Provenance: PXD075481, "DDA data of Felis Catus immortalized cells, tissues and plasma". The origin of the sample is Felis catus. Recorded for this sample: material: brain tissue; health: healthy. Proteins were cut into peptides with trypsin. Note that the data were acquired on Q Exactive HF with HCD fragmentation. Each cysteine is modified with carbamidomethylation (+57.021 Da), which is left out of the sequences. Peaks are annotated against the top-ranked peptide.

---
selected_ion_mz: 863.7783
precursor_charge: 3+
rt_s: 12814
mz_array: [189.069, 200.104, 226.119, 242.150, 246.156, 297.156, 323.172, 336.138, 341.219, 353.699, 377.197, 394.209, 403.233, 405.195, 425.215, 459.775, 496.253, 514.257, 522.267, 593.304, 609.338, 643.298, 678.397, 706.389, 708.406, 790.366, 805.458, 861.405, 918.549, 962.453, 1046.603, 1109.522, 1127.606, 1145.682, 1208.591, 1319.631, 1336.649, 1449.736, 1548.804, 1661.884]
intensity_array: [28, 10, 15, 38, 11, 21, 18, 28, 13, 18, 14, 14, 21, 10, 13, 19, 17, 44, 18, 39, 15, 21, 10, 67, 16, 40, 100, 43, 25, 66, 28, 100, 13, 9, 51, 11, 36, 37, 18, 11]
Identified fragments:
189.069 b(2)
200.104 internal AQ
226.119 internal PGA
242.150 internal LQ
246.156 y(2)
297.156 internal PGAA
323.172 internal PPGA
336.138 b(3)
341.219 internal VLQ
377.197 y(3)
394.209 internal PPGAA
425.215 internal PGAAQ
496.253 internal PGAAQA
514.257 y(4)
522.267 internal PPGAAQ
643.298 y(5)
790.366 y(6)
861.405 y(7)
962.453 y(8)
1109.522 y(9)
1127.606 y(21)^2
1208.591 y(10)
1319.631 y(11)-17
1336.649 y(11)
1449.736 y(12)
1548.804 y(13)
1661.884 y(14)
Suggested sequence: MGFPPGAAQALVLQVFTAFEHMAR, confident
PTMs: none | Chemical formula: C119H181N31O30S2 | Precursor error: +3.8 ppm | Order not fixed by the main ion series: M1-G2, P4-A10, A23-R24